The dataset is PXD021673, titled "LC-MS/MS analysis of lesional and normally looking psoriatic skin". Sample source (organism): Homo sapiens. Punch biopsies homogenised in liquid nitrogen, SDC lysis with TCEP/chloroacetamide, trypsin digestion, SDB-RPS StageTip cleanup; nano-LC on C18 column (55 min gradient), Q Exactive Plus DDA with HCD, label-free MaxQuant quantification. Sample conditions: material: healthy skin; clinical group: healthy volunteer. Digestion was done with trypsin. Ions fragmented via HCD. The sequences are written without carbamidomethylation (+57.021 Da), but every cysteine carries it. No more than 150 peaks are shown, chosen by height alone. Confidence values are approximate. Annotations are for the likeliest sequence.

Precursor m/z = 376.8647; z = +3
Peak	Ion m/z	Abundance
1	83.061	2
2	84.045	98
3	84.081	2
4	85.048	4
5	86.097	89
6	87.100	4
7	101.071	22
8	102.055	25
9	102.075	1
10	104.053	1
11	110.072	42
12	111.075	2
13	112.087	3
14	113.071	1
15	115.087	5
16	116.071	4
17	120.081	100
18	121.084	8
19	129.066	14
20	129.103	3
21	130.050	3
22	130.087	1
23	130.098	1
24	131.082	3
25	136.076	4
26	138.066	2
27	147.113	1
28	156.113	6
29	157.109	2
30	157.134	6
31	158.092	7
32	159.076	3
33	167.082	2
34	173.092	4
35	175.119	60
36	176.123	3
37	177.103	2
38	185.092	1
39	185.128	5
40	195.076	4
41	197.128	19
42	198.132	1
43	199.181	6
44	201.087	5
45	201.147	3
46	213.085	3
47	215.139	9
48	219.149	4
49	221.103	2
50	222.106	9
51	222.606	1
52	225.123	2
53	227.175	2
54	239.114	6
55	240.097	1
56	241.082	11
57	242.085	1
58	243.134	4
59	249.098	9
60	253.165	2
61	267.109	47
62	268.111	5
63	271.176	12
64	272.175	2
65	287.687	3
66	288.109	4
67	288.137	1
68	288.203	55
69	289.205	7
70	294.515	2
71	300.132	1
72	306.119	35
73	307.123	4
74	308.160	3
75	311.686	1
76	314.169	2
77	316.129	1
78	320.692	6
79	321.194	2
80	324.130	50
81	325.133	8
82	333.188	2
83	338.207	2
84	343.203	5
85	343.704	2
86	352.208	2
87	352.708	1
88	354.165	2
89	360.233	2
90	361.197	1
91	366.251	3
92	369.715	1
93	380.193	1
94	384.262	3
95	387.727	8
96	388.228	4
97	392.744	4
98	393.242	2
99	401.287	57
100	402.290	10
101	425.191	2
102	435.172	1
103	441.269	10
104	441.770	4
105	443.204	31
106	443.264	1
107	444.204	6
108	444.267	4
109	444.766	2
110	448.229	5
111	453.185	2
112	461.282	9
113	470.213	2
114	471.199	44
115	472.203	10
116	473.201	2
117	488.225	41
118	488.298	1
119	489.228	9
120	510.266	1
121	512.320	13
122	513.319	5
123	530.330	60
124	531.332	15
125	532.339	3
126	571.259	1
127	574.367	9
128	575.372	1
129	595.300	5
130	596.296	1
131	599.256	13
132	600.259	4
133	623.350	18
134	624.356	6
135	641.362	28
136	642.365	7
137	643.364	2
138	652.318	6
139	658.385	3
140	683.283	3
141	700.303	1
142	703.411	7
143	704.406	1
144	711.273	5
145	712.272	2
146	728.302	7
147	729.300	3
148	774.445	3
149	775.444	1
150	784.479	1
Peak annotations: Imm-E-H2O at 84.05, Imm-E-H2O+i at 85.05, Imm-L/I at 86.10, Imm-L/I+i at 87.10, Imm-Q at 101.07, Imm-E at 102.06, Imm-Q+i at 102.08, Imm-H at 110.07, Imm-H+i at 111.08, Imm-R-NH3 at 112.09, Imm-F at 120.08, Imm-F+i at 121.08, y1-H2O at 157.11, y1-NH3 at 158.09, y1 at 175.12, y1+i at 176.12, int LL-CO at 199.18, y3(2+) at 201.15, int EL-CO at 215.14, int EL-H2O at 225.12, int LL at 227.18, a2 at 239.11, int EL at 243.13, b2-H2O at 249.10, b2 at 267.11, b2+i at 268.11, y2-NH3 at 271.18, y2 at 288.20, y2+i at 289.21, b5(2+) at 300.13, b3-H2O at 306.12, b3-H2O+i at 307.12, y5-H2O(2+) at 320.69, y5-H2O(2+)+i at 321.19, b3 at 324.13, b3+i at 325.13, y3-NH3 at 384.26, y3 at 401.29, y3+i at 402.29, a4 at 443.20, a4+i at 444.20, b4-H2O at 453.19, b4 at 471.20, b4+i at 472.20, y4-H2O at 512.32, y4-H2O+i at 513.32, y4 at 530.33, y4+i at 531.33, y4+2i at 532.34, a5 at 571.26, b5 at 599.26, b5+i at 600.26, y5-NH3 at 641.36, y5-NH3+i at 642.37, y5-NH3+2i at 643.36, y5 at 658.39, a6 at 700.30, b6-NH3 at 711.27, b6-NH3+i at 712.27, b6 at 728.30, b6+i at 729.30
Candidate peptides:
  HEGFQELLR (prob. 99%)
Error: -0.1 ppm; Matched intensity: 75%; Backbone bonds with an ion: 7 of 8; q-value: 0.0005; Measured neutral mass: 1127.572 Da; Cleavage: one end was not made by the enzyme